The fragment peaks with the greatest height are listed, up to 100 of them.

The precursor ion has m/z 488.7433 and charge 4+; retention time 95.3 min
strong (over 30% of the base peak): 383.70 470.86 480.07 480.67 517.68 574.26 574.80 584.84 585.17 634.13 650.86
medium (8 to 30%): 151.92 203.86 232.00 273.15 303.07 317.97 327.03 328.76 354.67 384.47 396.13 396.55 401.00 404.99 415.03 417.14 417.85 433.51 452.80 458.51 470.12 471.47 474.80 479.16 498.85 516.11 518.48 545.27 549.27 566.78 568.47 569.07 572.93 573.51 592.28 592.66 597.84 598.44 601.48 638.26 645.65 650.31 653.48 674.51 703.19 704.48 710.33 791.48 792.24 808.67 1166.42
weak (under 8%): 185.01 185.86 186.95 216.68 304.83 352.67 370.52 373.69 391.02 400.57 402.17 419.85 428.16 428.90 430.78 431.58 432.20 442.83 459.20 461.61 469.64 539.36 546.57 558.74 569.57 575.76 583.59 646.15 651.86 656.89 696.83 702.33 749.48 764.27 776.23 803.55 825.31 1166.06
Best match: C[Carbamidomethyl]AGINHMAFYLELERK [0.99]
Modified residues: carbamidomethylation on C1; Calculated mass: 1950.9444 Da; Precursor mass error: -0.2 ppm; Cleavages seen: 10 of 15; Protein: Alpha-galactosidase (melA, P06720); Species: Escherichia coli; Residues the ladder does not order: C1-A2, G3-I4, F9-L11, R15-K16
Fragment annotation: 303.07: y2 | 432.20: y3 | 216.68: y3^2 | 545.27: y4 | 273.15: y4^2 | 674.51: y5 | 549.27: y8^2 | 585.17: y9^2 | 650.31: y10^2 | 480.07: y11^3 | 517.68: y12^3 | 232.00: b2 | 516.11: b5 | 653.48: b6 | 704.48: b12^2 | 825.31: b14^2 | 574.26: b10-18^2 or y14^3

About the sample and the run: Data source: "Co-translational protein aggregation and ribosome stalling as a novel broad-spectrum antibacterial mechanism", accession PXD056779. The sample under study is from Escherichia coli. Sample conditions: material: cells. Enzyme used for proteolysis: trypsin. The spectra were recorded on LTQ Orbitrap Elite. Expect fragment mass errors of up to 0.5 m/z.